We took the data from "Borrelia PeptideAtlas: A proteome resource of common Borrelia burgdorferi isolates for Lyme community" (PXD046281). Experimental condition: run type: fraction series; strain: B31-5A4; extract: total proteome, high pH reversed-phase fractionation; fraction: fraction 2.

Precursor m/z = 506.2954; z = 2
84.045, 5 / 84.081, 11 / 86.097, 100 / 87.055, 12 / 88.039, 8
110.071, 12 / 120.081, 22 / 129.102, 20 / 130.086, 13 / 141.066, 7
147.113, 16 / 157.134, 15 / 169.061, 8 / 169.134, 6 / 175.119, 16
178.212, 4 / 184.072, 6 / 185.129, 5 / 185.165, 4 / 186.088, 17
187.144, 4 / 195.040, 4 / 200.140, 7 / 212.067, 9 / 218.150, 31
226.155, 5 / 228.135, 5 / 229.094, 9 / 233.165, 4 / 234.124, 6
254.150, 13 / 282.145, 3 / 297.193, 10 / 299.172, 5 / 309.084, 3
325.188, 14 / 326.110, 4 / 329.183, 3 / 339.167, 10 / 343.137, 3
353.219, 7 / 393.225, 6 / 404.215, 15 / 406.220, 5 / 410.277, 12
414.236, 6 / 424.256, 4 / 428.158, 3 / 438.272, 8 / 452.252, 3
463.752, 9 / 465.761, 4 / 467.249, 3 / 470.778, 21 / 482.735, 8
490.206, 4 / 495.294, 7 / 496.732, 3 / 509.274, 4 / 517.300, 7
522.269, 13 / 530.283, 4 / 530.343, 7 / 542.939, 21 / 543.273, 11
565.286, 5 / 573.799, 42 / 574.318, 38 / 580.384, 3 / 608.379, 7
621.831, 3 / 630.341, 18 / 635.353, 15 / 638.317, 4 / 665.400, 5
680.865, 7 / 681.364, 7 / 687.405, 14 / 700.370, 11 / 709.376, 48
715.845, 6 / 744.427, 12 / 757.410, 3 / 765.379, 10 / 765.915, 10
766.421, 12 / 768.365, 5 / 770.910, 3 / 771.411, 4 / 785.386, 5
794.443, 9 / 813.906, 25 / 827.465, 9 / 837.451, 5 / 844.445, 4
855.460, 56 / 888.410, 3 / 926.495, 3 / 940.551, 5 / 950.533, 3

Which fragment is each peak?
147.113: y1
218.150: y2
404.215: y4
517.300: y5
744.427: y7
495.294: b4
608.379: b5
794.443: b7
129.102: y1-H2O
130.086: y1-NH3
200.140: y2-H2O
580.384: a5
84.081: imm. K-NH3
86.097: imm. L/I
87.055: imm. N
88.039: imm. D

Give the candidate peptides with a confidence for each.
[+42.0106]-PKNIIDAAK
Posterior probability: 0.99
Other contenders: none found

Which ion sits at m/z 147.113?
The peak at m/z 147.113 is assigned to y1, which represents the last residue (K), charge 1+.

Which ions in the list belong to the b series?
b4, b5 and b7.

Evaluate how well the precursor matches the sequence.
Since the calculated m/z is 506.2953, the error works out to +0.2 ppm.

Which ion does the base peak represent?
That's imm. L/I at m/z 86.097, in other words the immonium ion of leucine or isoleucine.